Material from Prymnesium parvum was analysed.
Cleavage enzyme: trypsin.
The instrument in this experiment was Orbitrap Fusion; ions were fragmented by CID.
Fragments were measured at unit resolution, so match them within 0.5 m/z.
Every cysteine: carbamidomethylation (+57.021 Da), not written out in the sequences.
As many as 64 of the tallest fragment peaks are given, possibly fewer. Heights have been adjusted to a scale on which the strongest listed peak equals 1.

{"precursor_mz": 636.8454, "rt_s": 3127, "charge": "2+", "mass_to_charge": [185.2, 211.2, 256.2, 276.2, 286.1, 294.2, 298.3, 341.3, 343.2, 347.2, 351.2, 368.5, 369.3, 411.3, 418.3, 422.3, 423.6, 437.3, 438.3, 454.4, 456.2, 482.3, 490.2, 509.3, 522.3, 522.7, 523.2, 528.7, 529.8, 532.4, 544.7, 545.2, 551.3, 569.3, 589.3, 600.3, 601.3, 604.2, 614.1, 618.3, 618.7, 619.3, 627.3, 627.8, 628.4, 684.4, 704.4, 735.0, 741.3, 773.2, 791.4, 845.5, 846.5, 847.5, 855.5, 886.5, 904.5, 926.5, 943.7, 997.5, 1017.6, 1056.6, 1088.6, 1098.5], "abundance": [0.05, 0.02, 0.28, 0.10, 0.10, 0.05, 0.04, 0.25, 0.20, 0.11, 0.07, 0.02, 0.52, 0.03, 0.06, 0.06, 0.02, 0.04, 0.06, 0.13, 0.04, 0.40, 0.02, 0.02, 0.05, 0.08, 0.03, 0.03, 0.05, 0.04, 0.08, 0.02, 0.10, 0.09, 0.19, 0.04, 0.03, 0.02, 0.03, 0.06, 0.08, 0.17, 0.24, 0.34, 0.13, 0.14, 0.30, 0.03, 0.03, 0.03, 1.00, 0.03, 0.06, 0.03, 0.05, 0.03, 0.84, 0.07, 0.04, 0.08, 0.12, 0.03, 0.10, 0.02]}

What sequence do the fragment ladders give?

The 2+ precursor at m/z 636.8454 corresponds to a neutral mass of 1271.676 Da.

y-ion series, C-terminus onward, starting at 19.018 (water plus a proton):
y2 276.2: +257.2 = possibly A + W, or C(+57.02) + P, or E + K/Q, or R + T (order not shown)
y3 347.2: +71.0 = A
y4 418.3: +71.1 = A
y5 532.4: +114.1 = N
y6 589.3: +56.9 = G
y7 704.4: +115.1 = D
y8 791.4: +87.0 = S
y9 904.5: +113.1 = L/I
y10 1017.6: +113.1 = L/I
y11 1088.6: +71.0 = A
Remaining mass between the last y ion and MH+: 184.1 = possibly A + L/I, or P + S (order not shown)

b ladder as read from the N-terminus, with a proton (1.007) as the base:
b2 185.2: +184.2 = possibly A + L/I, or P + S (order not shown)
b3 256.2: +71.0 = A
b4 369.3: +113.1 = L/I
b5 482.3: +113.0 = L/I
b6 569.3: +87.0 = S
b7 684.4: +115.1 = D
b8 741.3: +56.9 = G
b9 855.5: +114.2 = N
b10 926.5: +71.0 = A
b11 997.5: +71.0 = A
b12 1098.5: +101.0 = T
Final b -> MH+ less water: 156.2 = R

So far the sequence reads [184.2]ALLSDGNAATR, with masses in place of the unread parts. Leu and Ile weigh the same, so both are written L.

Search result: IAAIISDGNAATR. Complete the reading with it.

184.2 Da is IA, whose residues add up to 184.121.
Calculated mass 1271.683 Da; observed 1271.676 Da.

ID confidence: 99%
Interpreted peaks: 185.2 b(2) | 256.2 b(3) | 276.2 y(2) | 286.1 y(6)-H2O++ | 341.3 a(4) | 347.2 y(3) | 351.2 b(4)-H2O | 369.3 b(4) | 418.3 y(4) | 454.4 a(5) | 482.3 b(5) | 509.3 y(10)++ | 532.4 y(5) | 544.7 y(11)++ | 551.3 b(6)-H2O | 569.3 b(6) | 589.3 y(6) | 627.8 p-H2O++ | 684.4 b(7) | 704.4 y(7) | 741.3 b(8) | 791.4 y(8) | 855.5 b(9) | 886.5 y(9)-H2O | 904.5 y(9) | 926.5 b(10) | 997.5 b(11) | 1017.6 y(10) | 1088.6 y(11) | 1098.5 b(12)